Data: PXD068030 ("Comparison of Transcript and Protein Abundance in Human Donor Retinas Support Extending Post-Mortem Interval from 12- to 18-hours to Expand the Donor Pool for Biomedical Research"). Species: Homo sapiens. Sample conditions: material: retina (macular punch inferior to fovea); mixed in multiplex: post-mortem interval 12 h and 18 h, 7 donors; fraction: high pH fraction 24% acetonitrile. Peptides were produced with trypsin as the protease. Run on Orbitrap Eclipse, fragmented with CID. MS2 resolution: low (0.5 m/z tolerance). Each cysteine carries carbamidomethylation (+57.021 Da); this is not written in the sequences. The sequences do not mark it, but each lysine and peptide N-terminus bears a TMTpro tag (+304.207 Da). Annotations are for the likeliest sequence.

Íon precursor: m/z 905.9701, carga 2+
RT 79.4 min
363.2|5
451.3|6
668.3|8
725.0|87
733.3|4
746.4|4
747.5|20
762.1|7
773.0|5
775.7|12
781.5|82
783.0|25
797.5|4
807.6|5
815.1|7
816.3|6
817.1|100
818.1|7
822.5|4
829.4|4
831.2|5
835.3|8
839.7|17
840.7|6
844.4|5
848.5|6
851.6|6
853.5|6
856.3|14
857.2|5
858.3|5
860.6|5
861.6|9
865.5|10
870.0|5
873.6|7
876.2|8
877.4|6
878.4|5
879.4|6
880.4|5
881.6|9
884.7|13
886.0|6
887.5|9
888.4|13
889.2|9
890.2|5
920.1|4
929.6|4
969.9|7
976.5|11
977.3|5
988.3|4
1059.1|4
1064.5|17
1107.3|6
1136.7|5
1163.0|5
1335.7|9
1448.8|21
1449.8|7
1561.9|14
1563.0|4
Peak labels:
y3 +LAC	363.2
y7	835.3
y9 +TQ	1064.5
b4	747.5
b5 +T	848.5
b6 +Q	976.5
b7 +C	1136.7
b9 +AQ	1335.7
b10 +I	1448.8
b11 +L	1561.9
b6 M+1	977.3
b10 M+1	1449.8
b11 M+1	1563.0
Ranking:
* DTLITQCAQILAC (90%)
Theoretical neutral mass: 1809.9289 Da
Explained intensity: 18%
Bonds covered: 7 of 12
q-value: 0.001
Observed mass: 1809.926 Da